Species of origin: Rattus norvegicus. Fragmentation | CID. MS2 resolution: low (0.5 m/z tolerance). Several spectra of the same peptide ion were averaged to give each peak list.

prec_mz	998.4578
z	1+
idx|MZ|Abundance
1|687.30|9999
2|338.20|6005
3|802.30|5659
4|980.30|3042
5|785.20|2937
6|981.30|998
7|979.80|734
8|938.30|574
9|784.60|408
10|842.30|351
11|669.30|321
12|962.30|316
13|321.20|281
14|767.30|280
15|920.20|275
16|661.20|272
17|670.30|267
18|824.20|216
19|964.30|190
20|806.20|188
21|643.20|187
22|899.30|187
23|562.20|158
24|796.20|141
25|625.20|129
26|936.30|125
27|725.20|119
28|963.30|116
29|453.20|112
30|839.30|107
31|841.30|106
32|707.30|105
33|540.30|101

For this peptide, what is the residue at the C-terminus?
Arginine, symbol R.

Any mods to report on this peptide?
No.

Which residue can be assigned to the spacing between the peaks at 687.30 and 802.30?
The difference is 115.00, which corresponds to aspartate (D), residue mass 115.03.

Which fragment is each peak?
ion	m/z
y2 +YR	338.20
y5 +FSD	687.30
y6 +D	802.30
b6	661.20
y6-NH3	785.20
prec-H2O	980.30

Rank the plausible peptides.
VPDFSDYR [near certain]

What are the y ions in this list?
y2, y5 and y6.

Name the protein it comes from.
Cytochrome b-c1 complex subunit Rieske, mitochondrial (Uqcrfs1, P20788), residues 85 to 92.

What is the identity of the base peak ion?
It is y5 at m/z 687.30: the last 5 residues (FSDYR), charge 1+.

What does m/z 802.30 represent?
m/z 802.30 represents y6, namely the last 6 residues (DFSDYR), charge 1+.